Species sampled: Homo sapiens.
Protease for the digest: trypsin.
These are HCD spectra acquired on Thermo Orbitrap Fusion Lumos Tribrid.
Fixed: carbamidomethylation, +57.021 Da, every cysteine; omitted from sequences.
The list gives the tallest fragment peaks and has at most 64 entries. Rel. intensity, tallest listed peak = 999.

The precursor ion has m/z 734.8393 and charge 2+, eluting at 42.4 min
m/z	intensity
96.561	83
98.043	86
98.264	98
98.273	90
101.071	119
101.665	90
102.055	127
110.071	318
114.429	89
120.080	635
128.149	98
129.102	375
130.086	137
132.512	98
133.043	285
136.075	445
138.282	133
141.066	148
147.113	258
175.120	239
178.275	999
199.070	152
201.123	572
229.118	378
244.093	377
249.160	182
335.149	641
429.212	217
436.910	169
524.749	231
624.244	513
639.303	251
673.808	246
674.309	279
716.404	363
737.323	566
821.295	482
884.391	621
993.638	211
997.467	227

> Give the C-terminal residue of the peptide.
Arginine, written R.

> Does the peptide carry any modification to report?
No, there is none to report.

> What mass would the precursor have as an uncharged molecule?
Mass (neutral) 1467.664 Da, computed as (m/z − 1.00728) × 2.

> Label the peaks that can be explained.
y1	175.120
y2	335.149
y5	624.244
y6	737.323
y7	884.391
y8	997.467
b2	229.118
a2	201.123
immonium Q	101.071
immonium F	120.080
immonium C(cam)	133.043

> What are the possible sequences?
DLDQLFLSSDCR (almost certain, 99%)